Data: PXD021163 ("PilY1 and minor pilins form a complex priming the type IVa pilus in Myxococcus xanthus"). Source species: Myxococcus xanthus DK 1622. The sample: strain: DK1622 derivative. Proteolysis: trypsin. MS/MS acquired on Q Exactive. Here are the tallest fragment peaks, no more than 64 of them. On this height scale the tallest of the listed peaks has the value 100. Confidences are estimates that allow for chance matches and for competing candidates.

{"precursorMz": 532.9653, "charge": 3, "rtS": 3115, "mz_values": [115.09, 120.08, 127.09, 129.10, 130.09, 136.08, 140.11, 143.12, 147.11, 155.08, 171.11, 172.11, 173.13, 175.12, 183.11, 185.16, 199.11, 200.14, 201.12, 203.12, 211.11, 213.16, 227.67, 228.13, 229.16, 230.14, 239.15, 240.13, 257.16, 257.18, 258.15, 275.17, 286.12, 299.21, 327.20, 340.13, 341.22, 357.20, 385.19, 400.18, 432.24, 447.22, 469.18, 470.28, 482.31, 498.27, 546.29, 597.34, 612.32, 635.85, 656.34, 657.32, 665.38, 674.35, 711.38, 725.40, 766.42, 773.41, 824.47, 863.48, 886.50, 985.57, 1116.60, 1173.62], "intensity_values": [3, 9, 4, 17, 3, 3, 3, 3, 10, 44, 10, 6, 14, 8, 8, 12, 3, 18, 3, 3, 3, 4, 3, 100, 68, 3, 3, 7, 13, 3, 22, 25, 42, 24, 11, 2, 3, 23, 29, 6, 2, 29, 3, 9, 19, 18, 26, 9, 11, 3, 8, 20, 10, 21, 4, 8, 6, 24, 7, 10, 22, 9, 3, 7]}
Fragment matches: 147.11 y1 +K, 275.17 y2 +Q, 447.22 y4 +GD, 546.29 y5 +V, 674.35 y6 +Q, 773.41 y7 +V, 886.50 y8 +L, 985.57 y9 +V, 1116.60 y10 +M, 1173.62 y11 +G, 635.85 y12++ +P, 228.13 b3 +GGL, 327.20 b4 +V, 612.32 b7 +PGM, 711.38 b8 +V, 824.47 b9 +L, 129.10 y1-H2O, 130.09 y1-NH3, 257.16 y2-H2O, 258.15 y2-NH3, 656.34 y6-H2O, 657.32 y6-NH3, 200.14 a3, 299.21 a4, 127.09 internal PG-CO, 143.12 internal GL-CO, 155.08 internal PG, 171.11 internal GL, 185.16 internal LV-CO, 213.16 internal LV, 286.12 internal PGM, 341.22 internal LVQ, 385.19 internal VPGM, 400.18 internal QVGD, 498.27 internal PGMVL, 597.34 internal PGMVLV
First choice: GGLVPGMVLVQVGDQK
Reliability: 99%
Other contenders: none
PTMs: none | Formula: C70H121N19O21S | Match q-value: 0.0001 | Taxon: Myxococcus xanthus | Residues whose order the peaks leave open: G1-L3, G13-D14